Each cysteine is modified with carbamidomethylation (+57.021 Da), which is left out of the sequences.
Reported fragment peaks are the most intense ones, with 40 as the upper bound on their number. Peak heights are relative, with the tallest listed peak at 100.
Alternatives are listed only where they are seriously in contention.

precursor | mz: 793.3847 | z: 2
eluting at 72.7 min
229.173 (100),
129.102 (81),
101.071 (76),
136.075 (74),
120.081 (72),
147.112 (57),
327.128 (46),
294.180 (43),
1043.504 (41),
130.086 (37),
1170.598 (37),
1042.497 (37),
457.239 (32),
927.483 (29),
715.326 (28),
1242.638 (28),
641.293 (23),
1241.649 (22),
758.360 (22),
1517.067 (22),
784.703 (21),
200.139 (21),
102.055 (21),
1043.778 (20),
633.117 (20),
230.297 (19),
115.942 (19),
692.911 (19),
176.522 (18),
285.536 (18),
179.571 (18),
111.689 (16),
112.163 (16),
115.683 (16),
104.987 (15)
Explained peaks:
  147.112 y1
  294.180 y2
  457.239 y3
  715.326 y5
  927.483 y7
  1042.497 y8
  1170.598 y9
  1241.649 y10
  758.360 b7
  129.102 y1-H2O
  130.086 y1-NH3
  327.128 b3-H2O
  641.293 b6-H2O
  102.055 a1
  200.139 int. AK
  101.071 immonium Q
  120.081 immonium F
  136.075 immonium Y
  1043.504 y8 M+1
Best match: ESQAKDVIEEYFK [good, 90%]
Share of listed intensity explained: 67%; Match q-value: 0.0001; Protein: Small ribosomal subunit protein eS12 (RPS12, P25398); Position in protein: 117-129; Taxon: Homo sapiens; Precursor neutral mass: 1584.755 Da; Residues whose order the peaks leave open: E1-Q3

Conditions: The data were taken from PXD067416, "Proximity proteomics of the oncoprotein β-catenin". Sample: Homo sapiens. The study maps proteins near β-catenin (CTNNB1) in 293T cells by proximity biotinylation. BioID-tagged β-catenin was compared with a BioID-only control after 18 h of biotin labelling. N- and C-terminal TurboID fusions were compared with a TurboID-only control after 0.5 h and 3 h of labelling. Enzyme used for proteolysis: trypsin. Acquired on LTQ Orbitrap Velos with HCD.